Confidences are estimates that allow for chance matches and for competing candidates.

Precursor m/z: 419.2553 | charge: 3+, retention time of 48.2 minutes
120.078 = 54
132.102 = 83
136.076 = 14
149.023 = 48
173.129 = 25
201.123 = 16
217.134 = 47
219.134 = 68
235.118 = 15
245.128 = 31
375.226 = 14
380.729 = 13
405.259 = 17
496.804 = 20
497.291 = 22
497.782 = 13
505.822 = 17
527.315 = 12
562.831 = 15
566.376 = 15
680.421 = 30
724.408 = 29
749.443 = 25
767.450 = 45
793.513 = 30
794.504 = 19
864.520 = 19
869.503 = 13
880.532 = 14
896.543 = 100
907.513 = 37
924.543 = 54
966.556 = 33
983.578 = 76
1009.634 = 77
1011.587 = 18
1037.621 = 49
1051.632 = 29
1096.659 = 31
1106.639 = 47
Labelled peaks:
y1 +L 132.102
y2 +S 219.134
b5 566.376
b6 +N 680.421
b8 +PF 924.543
b9 +L 1037.621
b10^2 +S 562.831
y2-H2O 201.123
b7-NH3^2 380.729
b8-NH3 907.513
b10-H2O 1106.639
a8 896.543
a9 1009.634
immonium F 120.078
Rank 1: APRIKNPFLSL
Match confidence: 0.99
Alternatives: nothing close
Calculated mass: 1254.7448 Da
Bond coverage: 5 of 10
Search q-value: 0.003
Protein: Stalled ribosome sensor GCN1 (GCN1, Q92616)
Protein's organism: Homo sapiens

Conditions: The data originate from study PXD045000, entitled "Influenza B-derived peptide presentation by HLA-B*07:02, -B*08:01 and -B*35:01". Species of origin: Homo sapiens. Conditions of this sample: strain: C1R.B*07:02; material: B-lymphoblastoid cells; genotype: transfected with HLA-B*07:02; treatment: uninfected; extract: HLA class I peptides immunopurified with W6/32 antibody; fraction: pool 3. Sample preparation did not include digestion with a protease. Spectra from Q Exactive.